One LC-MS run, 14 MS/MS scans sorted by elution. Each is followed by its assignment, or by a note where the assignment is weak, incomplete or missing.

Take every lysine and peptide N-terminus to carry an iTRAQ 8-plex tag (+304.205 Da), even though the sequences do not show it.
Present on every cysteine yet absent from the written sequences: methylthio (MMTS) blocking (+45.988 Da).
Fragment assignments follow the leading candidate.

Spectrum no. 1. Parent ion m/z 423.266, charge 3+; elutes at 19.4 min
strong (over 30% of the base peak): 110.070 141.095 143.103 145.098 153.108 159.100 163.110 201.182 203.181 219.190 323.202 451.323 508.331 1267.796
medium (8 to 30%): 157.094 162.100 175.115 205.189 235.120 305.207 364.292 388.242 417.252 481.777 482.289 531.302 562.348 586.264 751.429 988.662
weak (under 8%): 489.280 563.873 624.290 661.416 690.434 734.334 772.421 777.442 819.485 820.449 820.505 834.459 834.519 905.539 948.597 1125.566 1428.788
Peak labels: none made
Peptide matches: none found

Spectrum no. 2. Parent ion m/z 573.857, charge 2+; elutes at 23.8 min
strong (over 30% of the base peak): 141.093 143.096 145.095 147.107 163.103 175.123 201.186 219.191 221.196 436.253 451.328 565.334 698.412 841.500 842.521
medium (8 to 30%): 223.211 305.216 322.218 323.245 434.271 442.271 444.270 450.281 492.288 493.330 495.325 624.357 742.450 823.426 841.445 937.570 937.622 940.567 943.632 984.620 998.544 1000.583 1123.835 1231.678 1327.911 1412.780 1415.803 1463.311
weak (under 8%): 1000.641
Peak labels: 442.27 (y4), 436.25 (b1), 565.33 (p-17(2+))
Peptide matches:
1) MRIPVAR, less likely, 20%
2) MRLPVAR, less likely, 20%
3) none of these, about even, 60%

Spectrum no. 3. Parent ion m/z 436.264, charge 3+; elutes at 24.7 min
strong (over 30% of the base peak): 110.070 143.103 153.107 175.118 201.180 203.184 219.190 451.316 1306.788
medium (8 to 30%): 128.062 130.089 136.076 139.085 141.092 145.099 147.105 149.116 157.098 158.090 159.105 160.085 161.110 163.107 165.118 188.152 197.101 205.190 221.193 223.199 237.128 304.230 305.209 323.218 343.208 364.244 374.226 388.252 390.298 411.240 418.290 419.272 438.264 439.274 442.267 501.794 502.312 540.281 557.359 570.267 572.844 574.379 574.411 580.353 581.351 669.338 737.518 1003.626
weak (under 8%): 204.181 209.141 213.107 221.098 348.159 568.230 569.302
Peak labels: none made
Peptide matches: unknown

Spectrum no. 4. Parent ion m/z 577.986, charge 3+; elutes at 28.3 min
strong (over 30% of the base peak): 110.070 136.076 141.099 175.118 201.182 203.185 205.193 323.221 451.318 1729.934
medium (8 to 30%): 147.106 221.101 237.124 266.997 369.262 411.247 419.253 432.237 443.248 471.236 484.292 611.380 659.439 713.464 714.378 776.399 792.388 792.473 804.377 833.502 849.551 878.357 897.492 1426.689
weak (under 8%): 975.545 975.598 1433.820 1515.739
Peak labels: none made
Peptide matches: unassigned

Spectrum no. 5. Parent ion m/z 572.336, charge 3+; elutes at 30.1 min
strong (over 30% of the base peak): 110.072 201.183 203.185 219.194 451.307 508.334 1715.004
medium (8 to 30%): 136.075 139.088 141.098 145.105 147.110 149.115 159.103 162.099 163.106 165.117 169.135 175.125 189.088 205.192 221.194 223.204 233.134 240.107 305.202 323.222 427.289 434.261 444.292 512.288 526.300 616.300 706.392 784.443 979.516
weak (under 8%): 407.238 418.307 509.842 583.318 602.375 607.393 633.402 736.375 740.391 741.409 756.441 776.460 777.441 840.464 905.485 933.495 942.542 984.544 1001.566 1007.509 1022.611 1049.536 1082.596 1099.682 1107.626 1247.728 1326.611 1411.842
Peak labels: none made
Peptide matches: none found

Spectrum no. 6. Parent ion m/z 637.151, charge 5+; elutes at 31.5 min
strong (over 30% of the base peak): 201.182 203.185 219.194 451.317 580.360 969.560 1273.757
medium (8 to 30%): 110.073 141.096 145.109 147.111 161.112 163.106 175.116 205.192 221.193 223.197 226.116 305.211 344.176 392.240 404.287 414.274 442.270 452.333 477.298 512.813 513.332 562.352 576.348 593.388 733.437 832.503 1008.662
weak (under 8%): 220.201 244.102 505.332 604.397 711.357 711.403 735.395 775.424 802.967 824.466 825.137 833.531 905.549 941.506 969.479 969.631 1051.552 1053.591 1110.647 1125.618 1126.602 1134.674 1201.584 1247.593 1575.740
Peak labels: 451.32 (y1), 580.36 (y2), 711.40 (y3), 392.24 (b1), 505.33 (b2), 1008.66 (b4), 824.47 (b14(3+)), 562.35 (y2-18), 305.21 (intact tag)
Peptide matches:
1) SLAKPETDKEQDSEMEK, highly likely, 90%

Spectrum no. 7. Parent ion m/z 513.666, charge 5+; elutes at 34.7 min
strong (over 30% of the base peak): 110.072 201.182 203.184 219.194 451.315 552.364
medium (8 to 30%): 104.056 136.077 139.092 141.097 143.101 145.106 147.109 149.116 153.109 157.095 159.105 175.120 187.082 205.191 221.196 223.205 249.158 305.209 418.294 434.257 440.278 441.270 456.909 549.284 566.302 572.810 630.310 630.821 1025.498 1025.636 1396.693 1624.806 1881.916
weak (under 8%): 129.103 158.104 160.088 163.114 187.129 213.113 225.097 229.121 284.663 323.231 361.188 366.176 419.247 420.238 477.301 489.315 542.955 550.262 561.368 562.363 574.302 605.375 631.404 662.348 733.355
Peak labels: none made
Peptide matches: no peptide assigned

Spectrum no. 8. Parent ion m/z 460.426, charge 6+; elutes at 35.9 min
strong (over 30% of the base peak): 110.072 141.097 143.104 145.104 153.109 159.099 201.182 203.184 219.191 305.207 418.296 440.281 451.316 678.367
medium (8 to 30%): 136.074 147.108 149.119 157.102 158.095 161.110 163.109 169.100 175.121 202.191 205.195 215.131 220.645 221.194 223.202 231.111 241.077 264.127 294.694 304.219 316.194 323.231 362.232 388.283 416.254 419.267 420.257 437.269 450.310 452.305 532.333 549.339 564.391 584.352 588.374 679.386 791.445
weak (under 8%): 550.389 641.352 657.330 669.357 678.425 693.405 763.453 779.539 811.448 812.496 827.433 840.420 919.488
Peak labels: none made
Peptide matches: unknown

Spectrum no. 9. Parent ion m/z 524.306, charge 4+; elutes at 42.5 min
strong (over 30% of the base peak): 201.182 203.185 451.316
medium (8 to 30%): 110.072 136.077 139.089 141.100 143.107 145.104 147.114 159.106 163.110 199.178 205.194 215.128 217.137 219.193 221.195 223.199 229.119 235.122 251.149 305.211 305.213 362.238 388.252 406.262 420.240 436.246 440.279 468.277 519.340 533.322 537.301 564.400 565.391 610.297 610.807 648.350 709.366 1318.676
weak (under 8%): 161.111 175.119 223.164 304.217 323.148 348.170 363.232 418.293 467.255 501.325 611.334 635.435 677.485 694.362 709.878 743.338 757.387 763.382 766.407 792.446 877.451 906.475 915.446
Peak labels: 451.32 (y1), 564.40 (y2), 677.49 (y3), 436.25 (b1), 610.30 (b8(2+)), 1318.68 (b9), 709.37 (b10(2+)), 305.21 (intact tag)
Peptide matches:
1) MNSDRVPDVVLIK, more likely than not, 65%
2) none of these, less likely, 35%

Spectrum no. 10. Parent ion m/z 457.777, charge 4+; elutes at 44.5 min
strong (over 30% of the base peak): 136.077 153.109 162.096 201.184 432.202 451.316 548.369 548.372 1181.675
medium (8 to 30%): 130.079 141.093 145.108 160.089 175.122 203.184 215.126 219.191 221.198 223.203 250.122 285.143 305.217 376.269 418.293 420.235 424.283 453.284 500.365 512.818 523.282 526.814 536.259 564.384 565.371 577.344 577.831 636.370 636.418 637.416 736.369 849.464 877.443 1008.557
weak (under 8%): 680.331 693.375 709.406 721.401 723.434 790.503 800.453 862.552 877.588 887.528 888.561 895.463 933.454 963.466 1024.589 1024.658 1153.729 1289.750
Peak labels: none made
Peptide matches: none found

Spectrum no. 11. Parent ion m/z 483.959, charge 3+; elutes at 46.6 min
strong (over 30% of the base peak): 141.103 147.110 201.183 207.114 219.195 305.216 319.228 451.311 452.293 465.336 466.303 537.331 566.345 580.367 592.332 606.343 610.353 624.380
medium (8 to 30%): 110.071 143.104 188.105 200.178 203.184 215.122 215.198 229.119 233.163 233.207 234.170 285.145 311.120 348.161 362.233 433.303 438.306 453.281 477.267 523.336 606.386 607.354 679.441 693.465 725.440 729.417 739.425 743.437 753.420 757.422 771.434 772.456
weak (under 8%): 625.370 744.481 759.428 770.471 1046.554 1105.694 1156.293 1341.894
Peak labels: none made
Peptide matches: no confident match

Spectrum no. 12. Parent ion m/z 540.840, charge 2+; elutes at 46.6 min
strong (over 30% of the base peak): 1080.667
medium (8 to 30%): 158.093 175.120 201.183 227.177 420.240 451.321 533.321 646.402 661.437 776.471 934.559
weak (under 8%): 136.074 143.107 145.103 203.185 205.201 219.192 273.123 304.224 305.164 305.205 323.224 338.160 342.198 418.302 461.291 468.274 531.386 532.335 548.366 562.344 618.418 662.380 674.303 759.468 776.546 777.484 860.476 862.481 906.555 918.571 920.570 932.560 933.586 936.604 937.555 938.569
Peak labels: none made
Peptide matches: no peptide assigned

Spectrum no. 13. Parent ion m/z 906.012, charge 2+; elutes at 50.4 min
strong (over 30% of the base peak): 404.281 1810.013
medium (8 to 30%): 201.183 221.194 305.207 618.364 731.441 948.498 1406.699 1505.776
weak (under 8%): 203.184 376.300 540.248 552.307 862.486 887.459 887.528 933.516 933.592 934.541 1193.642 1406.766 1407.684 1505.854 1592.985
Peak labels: none made
Peptide matches: no reliable match

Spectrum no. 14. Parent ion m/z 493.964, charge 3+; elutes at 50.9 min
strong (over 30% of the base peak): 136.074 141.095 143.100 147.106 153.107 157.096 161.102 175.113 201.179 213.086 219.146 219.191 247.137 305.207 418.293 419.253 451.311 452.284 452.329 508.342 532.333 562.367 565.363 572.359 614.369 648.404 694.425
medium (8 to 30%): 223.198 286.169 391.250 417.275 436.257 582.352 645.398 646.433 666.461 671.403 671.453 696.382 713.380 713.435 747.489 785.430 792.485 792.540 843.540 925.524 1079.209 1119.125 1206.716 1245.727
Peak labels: none made
Peptide matches: no confident match

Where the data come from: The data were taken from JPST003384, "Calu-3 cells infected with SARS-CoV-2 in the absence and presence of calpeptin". Organism(s): Homo sapiens. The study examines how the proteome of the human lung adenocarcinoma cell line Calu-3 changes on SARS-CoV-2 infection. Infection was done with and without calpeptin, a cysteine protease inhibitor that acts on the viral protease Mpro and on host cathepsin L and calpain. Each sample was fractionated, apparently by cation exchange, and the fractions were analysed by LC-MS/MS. Sample details: strain: Calu-3; material: cells. Digestion of the proteins employed trypsin. Instrument used: TripleTOF 5600.